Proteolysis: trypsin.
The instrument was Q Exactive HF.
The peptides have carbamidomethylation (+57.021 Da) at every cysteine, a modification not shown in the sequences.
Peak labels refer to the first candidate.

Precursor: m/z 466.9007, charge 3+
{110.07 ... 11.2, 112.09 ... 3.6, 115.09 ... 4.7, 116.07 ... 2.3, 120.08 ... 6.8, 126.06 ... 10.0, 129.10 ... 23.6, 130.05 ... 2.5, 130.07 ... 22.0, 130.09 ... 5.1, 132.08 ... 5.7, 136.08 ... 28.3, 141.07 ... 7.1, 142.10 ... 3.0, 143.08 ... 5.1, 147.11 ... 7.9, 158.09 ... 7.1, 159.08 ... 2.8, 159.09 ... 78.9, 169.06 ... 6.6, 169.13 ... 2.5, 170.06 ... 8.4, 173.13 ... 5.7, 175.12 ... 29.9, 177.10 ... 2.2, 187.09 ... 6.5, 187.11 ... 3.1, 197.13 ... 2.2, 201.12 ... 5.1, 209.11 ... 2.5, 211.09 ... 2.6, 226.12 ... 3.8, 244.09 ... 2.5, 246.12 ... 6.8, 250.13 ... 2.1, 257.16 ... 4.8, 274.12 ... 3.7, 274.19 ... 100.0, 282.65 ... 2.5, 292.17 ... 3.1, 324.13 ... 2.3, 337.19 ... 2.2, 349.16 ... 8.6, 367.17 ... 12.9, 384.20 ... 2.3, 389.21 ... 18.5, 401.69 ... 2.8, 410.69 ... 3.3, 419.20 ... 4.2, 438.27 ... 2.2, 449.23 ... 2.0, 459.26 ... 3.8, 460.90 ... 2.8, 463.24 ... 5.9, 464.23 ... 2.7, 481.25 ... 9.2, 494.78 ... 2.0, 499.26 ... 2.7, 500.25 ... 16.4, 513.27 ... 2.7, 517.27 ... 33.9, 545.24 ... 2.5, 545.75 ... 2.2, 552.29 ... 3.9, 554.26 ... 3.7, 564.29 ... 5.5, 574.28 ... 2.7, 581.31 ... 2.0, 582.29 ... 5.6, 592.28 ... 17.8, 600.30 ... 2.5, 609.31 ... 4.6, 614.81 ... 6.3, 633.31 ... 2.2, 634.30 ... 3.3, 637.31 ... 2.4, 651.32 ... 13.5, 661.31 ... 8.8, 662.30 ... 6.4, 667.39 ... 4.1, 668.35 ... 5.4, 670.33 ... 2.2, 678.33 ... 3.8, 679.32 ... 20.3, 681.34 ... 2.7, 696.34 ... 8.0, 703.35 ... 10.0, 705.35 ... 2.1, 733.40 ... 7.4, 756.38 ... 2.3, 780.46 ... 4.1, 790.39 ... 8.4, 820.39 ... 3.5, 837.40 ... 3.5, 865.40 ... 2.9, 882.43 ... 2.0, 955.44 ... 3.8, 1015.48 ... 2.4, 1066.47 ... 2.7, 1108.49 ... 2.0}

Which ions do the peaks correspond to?
  175.12 y1 +R
  274.19 y2 +V
  389.21 y3 +D
  517.27 y4 +Q
  703.35 y5 +W
  790.39 y6 +S
  614.81 y10 2+
  384.20 b3 +[Acetyl]-QGR
  481.25 b4 +P
  609.31 b5 +Q
  696.34 b6 +S
  882.43 b7 +W
  158.09 y1-NH3
  257.16 y2-NH3
  499.26 y4-H2O
  500.25 y4-NH3
  250.13 y4-H2O 2+
  367.17 b3-NH3
  463.24 b4-H2O
  464.23 b4-NH3
  592.28 b5-NH3
  678.33 b6-H2O
  679.32 b6-NH3
  865.40 b7-NH3
  1108.49 b9-NH3
  554.26 b9-H2O 2+
  143.08 a1
  581.31 a5
  668.35 a6
  460.90 p-H2O 3+
  226.12 int PQ
  244.09 int QD
  246.12 int SW-CO
  274.12 int SW
  112.09 R-NH3 immonium
  159.09 W immonium

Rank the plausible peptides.
[Acetyl]-QGRPQSWQDVR
Match probability: 0.85

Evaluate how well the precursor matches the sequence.
The computed m/z is 466.9006; the error is therefore +0.2 ppm.

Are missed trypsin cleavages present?
None present.

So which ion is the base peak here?
m/z 274.19 represents y2, namely the last 2 residues (VR), charge 1+.